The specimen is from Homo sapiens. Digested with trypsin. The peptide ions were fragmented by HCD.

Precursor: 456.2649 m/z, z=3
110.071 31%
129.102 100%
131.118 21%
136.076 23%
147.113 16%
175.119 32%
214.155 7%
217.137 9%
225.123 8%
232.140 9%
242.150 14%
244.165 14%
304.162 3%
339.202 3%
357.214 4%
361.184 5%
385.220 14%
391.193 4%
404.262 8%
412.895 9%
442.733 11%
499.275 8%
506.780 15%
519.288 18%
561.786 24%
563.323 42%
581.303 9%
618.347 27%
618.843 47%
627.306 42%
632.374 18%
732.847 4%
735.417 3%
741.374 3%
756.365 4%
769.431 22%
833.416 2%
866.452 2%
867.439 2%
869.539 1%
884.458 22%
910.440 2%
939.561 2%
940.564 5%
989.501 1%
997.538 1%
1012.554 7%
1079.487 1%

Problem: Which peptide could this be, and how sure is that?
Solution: IQLKDHIDRTK
Est. probability: 0.99

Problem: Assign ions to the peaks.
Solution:
  110.071 immonium H
  129.102 y1-H2O+
  147.113 y1+
  214.155 a2+
  225.123 b2-NH3+
  242.150 b2+
  357.214 int. LKD
  385.220 y6++
  404.262 y3+
  442.733 y7++
  506.780 y8++
  519.288 y4+
  563.323 y9++
  618.347 y10-H2O++
  618.843 y10-NH3++
  632.374 y5+
  735.417 b6+
  769.431 y6+
  866.452 y7-H2O+
  867.439 y7-NH3+
  884.458 y7+
  1012.554 y8+

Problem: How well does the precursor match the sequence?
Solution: With a calculated m/z of 456.2649, the error comes to 0.0 ppm.